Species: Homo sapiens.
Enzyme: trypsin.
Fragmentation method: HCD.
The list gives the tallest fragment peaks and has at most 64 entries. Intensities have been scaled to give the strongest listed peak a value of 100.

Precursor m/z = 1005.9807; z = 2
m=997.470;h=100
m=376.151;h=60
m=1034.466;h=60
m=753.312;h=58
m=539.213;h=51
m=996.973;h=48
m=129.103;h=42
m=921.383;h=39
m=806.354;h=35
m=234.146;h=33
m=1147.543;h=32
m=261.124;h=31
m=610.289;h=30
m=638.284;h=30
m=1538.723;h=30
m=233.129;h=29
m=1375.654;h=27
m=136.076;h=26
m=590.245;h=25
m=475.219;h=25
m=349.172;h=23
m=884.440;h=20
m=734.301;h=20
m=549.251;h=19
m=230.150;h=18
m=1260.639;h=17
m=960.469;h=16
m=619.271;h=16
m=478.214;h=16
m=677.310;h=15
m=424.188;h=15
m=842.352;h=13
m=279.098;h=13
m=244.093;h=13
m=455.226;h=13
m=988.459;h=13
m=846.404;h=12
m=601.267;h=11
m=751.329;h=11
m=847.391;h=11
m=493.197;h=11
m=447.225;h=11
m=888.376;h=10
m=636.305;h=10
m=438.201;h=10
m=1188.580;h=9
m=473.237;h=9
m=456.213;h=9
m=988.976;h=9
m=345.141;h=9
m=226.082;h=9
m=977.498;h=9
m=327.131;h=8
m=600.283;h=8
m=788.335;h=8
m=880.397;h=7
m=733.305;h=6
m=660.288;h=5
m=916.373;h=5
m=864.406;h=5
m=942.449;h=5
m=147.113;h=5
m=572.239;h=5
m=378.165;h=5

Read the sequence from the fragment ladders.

The precursor's neutral mass is 2009.947 Da, given m/z 1005.9807 and charge 2+.

From a start of water plus a proton (19.018), the y ions read from the C-terminal end:
y1 147.113: +128.095 = K
y2 234.146: +87.033 = S
y3 349.172: +115.026 = D
y4 478.214: +129.042 = E
y5 549.251: +71.037 = A
y6 677.310: +128.059 = Q
y7 806.354: +129.044 = E
y8 921.383: +115.029 = D
y9 1034.466: +113.083 = L/I
y10 1147.543: +113.077 = L/I
y11 1260.639: +113.096 = L/I
y12 1375.654: +115.015 = D
y13 1538.723: +163.069 = Y
From the final y ion to the whole peptide (MH+): 472.23 = a gap, not read here

b series from the N-terminal end, starting value H+ (1.007):
b2 244.093: +243.086 = possibly D + Q, or E + N, or G + W (order not shown)
b3 345.141: +101.048 = T
b4 473.237: +128.096 = K
b5 636.305: +163.068 = Y
b6 751.329: +115.024 = D
b7 864.406: +113.077 = L/I
b8 977.498: +113.092 = L/I

Together the steps give {243.086}TKYDLLLDEQAEDSK, with each open stretch written as its mass. Mass does not tell L from I, so L stands for either.

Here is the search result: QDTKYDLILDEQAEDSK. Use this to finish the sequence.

243.086: QD, 243.086 by calculation
The peptide's calculated mass is 2009.943 Da.

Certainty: near certain, 99%
Peaks accounted for:
m/z 129.10: y1-H2O
m/z 136.08: immonium Y
m/z 147.11: y1
m/z 226.08: b2-H2O
m/z 230.15: internal-TK
m/z 234.15: y2
m/z 244.09: b2
m/z 279.10: internal-YD
m/z 327.13: b3-H2O
m/z 345.14: b3
m/z 349.17: y3
m/z 455.23: b4-H2O
m/z 456.21: b4-NH3
m/z 473.24: b4
m/z 478.21: y4
m/z 549.25: y5
m/z 619.27: b5-NH3
m/z 636.31: b5
m/z 660.29: y6-NH3
m/z 677.31: y6
m/z 734.30: b6-NH3
m/z 751.33: b6
m/z 788.34: y7-H2O
m/z 806.35: y7
m/z 846.40: b7-H2O
m/z 847.39: b7-NH3
m/z 864.41: b7
m/z 880.40: b15-H2O++
m/z 884.44: y15++
m/z 921.38: y8
m/z 960.47: b8-NH3
m/z 977.50: b8
m/z 996.97: prec-H2O++
m/z 997.47: prec-NH3++
m/z 1034.47: y9
m/z 1147.54: y10
m/z 1188.58: b10-NH3
m/z 1260.64: y11
m/z 1375.65: y12
m/z 1538.72: y13